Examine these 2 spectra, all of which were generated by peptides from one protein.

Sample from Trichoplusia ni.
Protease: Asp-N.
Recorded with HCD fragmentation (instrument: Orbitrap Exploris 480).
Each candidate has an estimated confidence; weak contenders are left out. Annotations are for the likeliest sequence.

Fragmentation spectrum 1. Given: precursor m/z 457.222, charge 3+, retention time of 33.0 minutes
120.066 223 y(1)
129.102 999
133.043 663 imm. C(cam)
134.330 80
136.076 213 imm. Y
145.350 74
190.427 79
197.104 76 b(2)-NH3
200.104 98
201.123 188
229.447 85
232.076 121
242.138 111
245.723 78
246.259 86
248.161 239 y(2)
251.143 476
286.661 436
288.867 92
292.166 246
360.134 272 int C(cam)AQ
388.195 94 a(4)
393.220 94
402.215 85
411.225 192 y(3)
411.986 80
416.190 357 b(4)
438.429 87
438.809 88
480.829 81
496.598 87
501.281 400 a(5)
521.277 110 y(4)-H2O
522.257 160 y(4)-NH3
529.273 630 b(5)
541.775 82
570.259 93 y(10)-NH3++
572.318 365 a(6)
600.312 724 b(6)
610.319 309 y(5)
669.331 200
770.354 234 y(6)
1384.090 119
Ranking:
- GRDSLAC(cam)AQYKT | 0.99

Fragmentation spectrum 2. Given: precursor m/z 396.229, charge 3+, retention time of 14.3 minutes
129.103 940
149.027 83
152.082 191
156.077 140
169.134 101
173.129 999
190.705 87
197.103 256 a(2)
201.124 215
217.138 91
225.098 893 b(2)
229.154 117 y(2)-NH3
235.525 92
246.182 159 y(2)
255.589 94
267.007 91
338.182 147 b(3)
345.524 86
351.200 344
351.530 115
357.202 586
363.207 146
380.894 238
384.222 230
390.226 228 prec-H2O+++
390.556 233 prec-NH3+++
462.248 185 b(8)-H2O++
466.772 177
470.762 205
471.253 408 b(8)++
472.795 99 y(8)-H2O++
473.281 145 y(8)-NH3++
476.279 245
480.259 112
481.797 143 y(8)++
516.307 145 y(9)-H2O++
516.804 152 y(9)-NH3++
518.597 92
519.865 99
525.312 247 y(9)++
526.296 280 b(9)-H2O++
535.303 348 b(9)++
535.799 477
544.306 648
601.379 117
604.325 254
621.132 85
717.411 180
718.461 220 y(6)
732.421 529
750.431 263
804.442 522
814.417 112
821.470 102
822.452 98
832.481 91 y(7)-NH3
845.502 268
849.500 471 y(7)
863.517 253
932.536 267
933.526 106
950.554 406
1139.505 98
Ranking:
- HSIMTRSKKV | 0.99

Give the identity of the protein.
Longitudinals lacking protein, isoforms F/I/K/T-like isoform X4 (LOC113498135, A0A7E5VZX1).

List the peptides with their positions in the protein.
HSIMTRSKKV (259-268), GRDSLACAQYKT (322-333).

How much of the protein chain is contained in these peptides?
22 of 398 residues covered (6%).